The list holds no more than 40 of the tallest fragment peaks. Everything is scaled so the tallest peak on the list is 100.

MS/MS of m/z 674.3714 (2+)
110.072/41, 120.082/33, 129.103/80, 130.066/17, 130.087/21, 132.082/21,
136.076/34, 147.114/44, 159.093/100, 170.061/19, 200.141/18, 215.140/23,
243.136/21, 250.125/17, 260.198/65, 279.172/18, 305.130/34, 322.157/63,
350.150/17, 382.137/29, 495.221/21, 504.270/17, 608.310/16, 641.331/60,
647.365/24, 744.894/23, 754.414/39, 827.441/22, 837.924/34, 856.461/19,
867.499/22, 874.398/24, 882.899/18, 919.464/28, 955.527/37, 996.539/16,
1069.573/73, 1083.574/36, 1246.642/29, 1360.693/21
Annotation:
| m/z | ion |
|---|---|
| 279.172 | y2 +LF |
| 243.136 | b2 +LE |
| 856.461 | b8 |
| 955.527 | b9 +V |
| 1069.573 | b10 +N |
| 215.140 | a2 |
| 120.082 | Imm-F |
Interpretation: LESTRPTAVNLF
Est. probability: 70%
Precursor neutral mass: 1346.728 Da

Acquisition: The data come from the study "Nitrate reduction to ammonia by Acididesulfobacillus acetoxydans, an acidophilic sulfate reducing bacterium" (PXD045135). Organism(s): Acididesulfobacillus acetoxydans. Experimental condition: strain: DSM 29876; material: cells; medium: anoxic basal medium with glycerol and yeast extract; time: mid-exponential phase; treatment: nitrate as electron acceptor (20 mM nitrate). Digestion of the proteins employed trypsin. The mass spectrometer used was Orbitrap Exploris 480, with HCD as the fragmentation method.